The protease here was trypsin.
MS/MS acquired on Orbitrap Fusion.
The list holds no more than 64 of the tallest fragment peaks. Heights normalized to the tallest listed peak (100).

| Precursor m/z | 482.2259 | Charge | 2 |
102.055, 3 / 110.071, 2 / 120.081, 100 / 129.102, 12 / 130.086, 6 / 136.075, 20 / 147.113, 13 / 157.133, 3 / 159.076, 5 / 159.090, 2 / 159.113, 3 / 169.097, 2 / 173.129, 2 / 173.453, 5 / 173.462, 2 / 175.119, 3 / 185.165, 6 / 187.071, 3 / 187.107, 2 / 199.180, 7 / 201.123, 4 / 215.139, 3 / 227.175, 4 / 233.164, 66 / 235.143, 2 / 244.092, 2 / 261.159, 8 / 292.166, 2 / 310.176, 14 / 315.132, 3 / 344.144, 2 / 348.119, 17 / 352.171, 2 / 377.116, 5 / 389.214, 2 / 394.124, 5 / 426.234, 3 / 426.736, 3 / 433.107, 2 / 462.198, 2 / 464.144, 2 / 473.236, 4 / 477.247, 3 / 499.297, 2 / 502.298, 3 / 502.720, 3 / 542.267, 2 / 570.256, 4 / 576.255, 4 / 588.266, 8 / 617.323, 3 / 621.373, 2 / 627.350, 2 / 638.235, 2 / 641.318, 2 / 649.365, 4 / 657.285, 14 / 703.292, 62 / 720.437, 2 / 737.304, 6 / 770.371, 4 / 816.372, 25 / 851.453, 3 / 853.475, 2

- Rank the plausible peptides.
  FLDS(+27.99)YYK
Est. probability: 90%

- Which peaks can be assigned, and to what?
  - 120.081: immonium F
- 129.102: y1-H2O
- 130.086: y1-NH3
- 136.075: immonium Y
- 147.113: y1
- 233.164: a2
- 261.159: b2
- 292.166: y2-H2O
- 310.176: y2
- 344.144: LDS(+27.99) internal
- 394.124: DS(+27.99)Y internal
- 473.236: y3
- 570.256: y4-H2O
- 588.266: y4
- 703.292: y5
- 816.372: y6

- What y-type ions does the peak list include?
  y1, y2, y3, y4, y5 and y6.